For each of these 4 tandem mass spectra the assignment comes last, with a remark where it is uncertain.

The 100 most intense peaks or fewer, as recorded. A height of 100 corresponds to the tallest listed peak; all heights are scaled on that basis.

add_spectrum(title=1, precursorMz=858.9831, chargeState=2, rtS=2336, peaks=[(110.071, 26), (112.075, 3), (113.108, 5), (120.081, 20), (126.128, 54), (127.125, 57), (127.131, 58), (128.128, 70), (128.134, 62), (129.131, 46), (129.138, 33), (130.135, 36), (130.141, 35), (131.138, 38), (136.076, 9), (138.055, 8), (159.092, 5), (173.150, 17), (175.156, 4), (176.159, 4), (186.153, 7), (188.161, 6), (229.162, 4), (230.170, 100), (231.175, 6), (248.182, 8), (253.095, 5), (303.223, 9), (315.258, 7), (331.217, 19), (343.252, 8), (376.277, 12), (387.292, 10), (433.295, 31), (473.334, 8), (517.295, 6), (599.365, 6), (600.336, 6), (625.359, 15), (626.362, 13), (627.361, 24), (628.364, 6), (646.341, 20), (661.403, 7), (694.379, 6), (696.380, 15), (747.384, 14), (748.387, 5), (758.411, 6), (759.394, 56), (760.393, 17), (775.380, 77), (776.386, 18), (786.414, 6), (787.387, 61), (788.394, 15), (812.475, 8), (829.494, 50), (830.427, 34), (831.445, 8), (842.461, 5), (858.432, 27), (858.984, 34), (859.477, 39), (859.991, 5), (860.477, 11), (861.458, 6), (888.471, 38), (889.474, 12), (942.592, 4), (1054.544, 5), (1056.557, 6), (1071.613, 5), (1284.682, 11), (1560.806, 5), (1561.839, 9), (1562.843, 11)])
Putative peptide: (+229.16)-TWEEIPALD(+57.02)K(+229.16)
Match probability: 0.75
Runners-up: something unlisted (prob. 0.25)
Observed mass: 1715.952 Da
Interpreted peaks: reporter ion = 126.128; reporter ion = 127.125; reporter ion = 127.131; reporter ion = 128.128; reporter ion = 128.134; reporter ion = 129.131; reporter ion = 129.138; reporter ion = 130.135; reporter ion = 130.141; reporter ion = 131.138; Imm-W = 159.092; intact tag = 230.170; intact tag iso1 = 231.175; a1 = 303.223; b1 = 331.217; y1 = 376.277; b2 = 517.295; b3 = 646.341; y3 = 661.403; a4 = 747.384; a4 iso1 = 748.387; b4 = 775.380; b4 iso1 = 776.386; y5-NH3 = 812.475; y5 = 829.494; parent++ = 858.984; b5 = 888.471; b5 iso1 = 889.474; y6 = 942.592; b7 = 1056.557; y7 = 1071.613

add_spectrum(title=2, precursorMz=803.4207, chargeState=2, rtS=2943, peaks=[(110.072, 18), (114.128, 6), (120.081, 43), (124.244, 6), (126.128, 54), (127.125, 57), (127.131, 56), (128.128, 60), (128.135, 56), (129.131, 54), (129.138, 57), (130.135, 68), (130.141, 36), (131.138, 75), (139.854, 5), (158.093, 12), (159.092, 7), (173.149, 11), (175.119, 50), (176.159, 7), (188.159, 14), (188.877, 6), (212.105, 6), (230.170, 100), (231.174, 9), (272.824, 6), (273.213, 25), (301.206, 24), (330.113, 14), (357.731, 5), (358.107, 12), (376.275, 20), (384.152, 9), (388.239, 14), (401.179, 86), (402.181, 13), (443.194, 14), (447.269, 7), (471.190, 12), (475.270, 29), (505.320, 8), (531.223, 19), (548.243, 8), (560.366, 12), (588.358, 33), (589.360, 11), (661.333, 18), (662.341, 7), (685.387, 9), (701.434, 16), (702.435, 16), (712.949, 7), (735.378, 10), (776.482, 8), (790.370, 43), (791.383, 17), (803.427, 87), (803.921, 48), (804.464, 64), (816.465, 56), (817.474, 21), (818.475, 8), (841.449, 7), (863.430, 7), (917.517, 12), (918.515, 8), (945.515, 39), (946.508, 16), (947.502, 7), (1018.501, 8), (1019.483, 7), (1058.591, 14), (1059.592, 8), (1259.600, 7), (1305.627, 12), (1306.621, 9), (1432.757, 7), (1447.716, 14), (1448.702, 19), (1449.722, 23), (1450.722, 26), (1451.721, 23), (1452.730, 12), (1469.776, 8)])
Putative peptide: (+229.16)-ASSIIDELFQ(-17.03)DR
Match probability: 0.75
Runners-up: something unlisted (prob. 0.25)
Observed mass: 1604.827 Da
Interpreted peaks: Imm-F = 120.081; reporter ion = 126.128; reporter ion = 127.125; reporter ion = 127.131; reporter ion = 128.128; reporter ion = 128.135; reporter ion = 129.131; reporter ion = 129.138; reporter ion = 130.135; reporter ion = 130.141; reporter ion = 131.138; y1-NH3 = 158.093; y1 = 175.119; intact tag = 230.170; intact tag iso1 = 231.174; a1 = 273.213; b1 = 301.206; y3-NH3 = 384.152; b2 = 388.239; y3 = 401.179; y3 iso1 = 402.181; a3 = 447.269; b3 = 475.270; y4-NH3 = 531.223; y4 = 548.243; b4 = 588.358; b4 iso1 = 589.360; y5 = 661.333; y5 iso1 = 662.341; b5 = 701.434; y6 = 790.370; b6 = 816.465; b6 iso1 = 817.474; b6 iso2 = 818.475; a7 = 917.517; a7 iso1 = 918.515; b7 = 945.515; b8 = 1058.591; b8 iso1 = 1059.592; y11 = 1305.627; y11 iso1 = 1306.621

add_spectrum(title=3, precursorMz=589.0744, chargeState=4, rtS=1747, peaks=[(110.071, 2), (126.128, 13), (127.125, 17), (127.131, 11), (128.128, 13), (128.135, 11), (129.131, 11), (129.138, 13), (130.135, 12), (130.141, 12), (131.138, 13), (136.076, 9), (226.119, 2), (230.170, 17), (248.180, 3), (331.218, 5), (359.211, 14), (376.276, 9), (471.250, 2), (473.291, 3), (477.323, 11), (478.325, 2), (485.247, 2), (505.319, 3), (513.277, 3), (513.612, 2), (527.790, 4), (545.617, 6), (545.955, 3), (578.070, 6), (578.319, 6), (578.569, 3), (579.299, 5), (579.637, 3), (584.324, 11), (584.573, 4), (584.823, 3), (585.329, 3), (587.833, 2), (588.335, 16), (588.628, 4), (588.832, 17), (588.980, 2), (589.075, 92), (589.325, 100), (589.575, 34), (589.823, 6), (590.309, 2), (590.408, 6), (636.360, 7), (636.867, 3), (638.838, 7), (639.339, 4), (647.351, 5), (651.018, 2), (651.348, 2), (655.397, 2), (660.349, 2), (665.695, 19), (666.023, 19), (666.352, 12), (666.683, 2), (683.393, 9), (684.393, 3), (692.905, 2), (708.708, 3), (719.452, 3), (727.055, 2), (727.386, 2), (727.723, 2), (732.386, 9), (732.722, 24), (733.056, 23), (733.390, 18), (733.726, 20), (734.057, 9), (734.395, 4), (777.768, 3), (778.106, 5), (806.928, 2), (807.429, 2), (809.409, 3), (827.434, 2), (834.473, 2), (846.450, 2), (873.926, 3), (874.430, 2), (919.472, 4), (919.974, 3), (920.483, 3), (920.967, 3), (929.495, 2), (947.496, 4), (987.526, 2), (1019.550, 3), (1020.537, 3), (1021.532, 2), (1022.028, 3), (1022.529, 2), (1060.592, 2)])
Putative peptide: (+229.16)-EPQVYTLPPSRDELTK(+229.16) with a sodium ion in place of a proton (+21.982 Da); the site is not settled
Match probability: 0.90
Observed mass: 2352.268 Da
Interpreted peaks: reporter ion = 126.128; reporter ion = 127.125; reporter ion = 127.131; reporter ion = 128.128; reporter ion = 128.135; reporter ion = 129.131; reporter ion = 129.138; reporter ion = 130.135; reporter ion = 130.141; reporter ion = 131.138; Imm-Y = 136.076; int PQ = 226.119; intact tag = 230.170; a1 = 331.218; b1 = 359.211; y1 = 376.276; y2 = 477.323; y2 iso1 = 478.325; b3 = 584.324; parent-H2O++++ = 584.573; parent-H2O++++ iso1 = 584.823; b3 iso1 = 585.329; parent++++ = 589.075; parent++++ iso1 = 589.325; parent++++ iso2 = 589.575; parent++++ iso3 = 589.823; y9-NH3++ = 638.838; y9-NH3++ iso1 = 639.339; y9++ = 647.351; a4 = 655.397; y15+++ = 665.695; y15+++ iso1 = 666.023; y15+++ iso2 = 666.352; y15+++ iso3 = 666.683; b4 = 683.393; b4 iso1 = 684.393; b12++ = 806.928; b12++ iso1 = 807.429; y12-NH3++ = 827.434; b5 = 846.450; b13-NH3++ = 873.926; b13-NH3++ iso1 = 874.430; b6-H2O = 929.495; b6 = 947.496; b7 = 1060.592

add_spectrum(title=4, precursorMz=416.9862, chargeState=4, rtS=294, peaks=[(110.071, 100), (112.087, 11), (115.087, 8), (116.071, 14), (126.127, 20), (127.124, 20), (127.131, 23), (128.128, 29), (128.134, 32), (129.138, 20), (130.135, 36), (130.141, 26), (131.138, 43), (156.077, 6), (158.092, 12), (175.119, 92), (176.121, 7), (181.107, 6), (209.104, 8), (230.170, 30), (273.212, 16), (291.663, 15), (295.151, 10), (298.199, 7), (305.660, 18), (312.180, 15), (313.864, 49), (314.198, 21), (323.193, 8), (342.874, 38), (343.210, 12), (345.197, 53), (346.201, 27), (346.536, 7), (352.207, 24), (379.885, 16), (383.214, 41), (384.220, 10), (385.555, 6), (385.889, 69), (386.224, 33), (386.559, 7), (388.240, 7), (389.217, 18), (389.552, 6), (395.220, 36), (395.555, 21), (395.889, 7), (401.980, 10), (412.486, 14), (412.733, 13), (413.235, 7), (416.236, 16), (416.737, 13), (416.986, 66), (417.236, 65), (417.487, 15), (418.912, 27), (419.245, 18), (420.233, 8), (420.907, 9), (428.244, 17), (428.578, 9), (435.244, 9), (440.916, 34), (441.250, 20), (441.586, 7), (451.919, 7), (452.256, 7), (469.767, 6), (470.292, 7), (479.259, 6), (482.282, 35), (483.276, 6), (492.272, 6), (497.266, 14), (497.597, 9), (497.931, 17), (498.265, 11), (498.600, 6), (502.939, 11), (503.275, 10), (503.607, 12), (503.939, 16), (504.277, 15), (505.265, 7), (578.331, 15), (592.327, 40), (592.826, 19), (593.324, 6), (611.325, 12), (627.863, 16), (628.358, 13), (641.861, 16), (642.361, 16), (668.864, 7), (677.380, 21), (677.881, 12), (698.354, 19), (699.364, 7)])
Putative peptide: (+229.16)-DAH(+57.02)K(+229.16)SEVAHR
Match probability: 0.75
Runners-up: something unlisted (prob. 0.25)
Observed mass: 1663.916 Da
Interpreted peaks: Imm-H = 110.071; Imm-R-NH3 = 112.087; reporter ion = 126.127; reporter ion = 127.124; reporter ion = 127.131; reporter ion = 128.128; reporter ion = 128.134; reporter ion = 129.138; reporter ion = 130.135; reporter ion = 130.141; reporter ion = 131.138; y1-NH3 = 158.092; y1 = 175.119; y1 iso1 = 176.121; int AH-CO = 181.107; int AH = 209.104; intact tag = 230.170; y2-NH3 = 295.151; b3++ = 305.660; y2 = 312.180; b4+++ = 323.193; b1 = 345.197; b1 iso1 = 346.201; b5+++ = 352.207; y3 = 383.214; y3 iso1 = 384.220; a2 = 388.240; b6+++ = 395.220; b6+++ iso1 = 395.555; b6+++ iso2 = 395.889; parent-H2O++++ = 412.486; parent-NH3++++ = 412.733; parent++++ = 416.986; parent++++ iso1 = 417.236; parent++++ iso2 = 417.487; b7+++ = 428.244; b7+++ iso1 = 428.578; y9+++ = 440.916; y9+++ iso1 = 441.250; y9+++ iso2 = 441.586; b8+++ = 451.919; b8+++ iso1 = 452.256; y4 = 482.282; b6++ = 592.327; b6++ iso1 = 592.826; b6++ iso2 = 593.324; y5 = 611.325; b7++ = 641.861; b7++ iso1 = 642.361; b8-NH3++ = 668.864; b8++ = 677.380; b8++ iso1 = 677.881; y6 = 698.354

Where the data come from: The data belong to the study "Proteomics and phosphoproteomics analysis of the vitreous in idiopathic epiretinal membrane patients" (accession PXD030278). This sample is of Homo sapiens origin. Conditions of this sample: material: vitreous humor. Digested with trypsin. Instrument: Orbitrap Exploris 480 (fragmentation by HCD).